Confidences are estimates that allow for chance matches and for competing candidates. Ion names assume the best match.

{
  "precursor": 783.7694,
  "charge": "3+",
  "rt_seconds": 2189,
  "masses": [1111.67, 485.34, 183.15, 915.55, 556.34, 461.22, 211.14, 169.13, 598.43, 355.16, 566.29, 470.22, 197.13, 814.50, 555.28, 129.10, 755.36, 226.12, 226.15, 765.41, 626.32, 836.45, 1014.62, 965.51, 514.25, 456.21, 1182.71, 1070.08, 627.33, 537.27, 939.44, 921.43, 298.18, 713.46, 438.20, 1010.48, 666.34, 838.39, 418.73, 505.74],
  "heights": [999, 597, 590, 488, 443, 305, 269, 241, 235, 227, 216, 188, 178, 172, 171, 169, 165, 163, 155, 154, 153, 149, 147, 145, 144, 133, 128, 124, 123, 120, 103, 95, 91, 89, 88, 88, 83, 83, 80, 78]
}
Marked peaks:
y10	1111.67
y4	485.34
a2	183.15
y8	915.55
y10++	556.34
b2	211.14
internal PV-CO	169.13
y5	598.43
internal PQE	355.16
internal PV	197.13
y7	814.50
internal PQETV	555.28
y1-H2O	129.10
internal PQ	226.12
internal PK	226.15
b7	765.41
internal PQETVA	626.32
b8	836.45
y9	1014.62
internal PVTTD	514.25
internal PQET	456.21
y11	1182.71
y20++	1070.08
internal PVT	298.18
y6	713.46
b6	666.34
Call: PIPQETVAETTAPVTTDIPKIK
Conf.: 99%
Runners-up: none close
Mods: none; Calculated monoisotopic mass: 2348.2839 Da; Error: +1.1 ppm; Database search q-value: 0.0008; Source protein: Protein NASP homolog (LOC103519813, A0A3Q0JIK9); Protein's organism: Diaphorina citri; Observed mass: 2348.286 Da

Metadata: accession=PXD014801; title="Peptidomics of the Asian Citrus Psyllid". Derived from Diaphorina citri. These are peptides measured without any protease digest. Instrument | Orbitrap Fusion Lumos.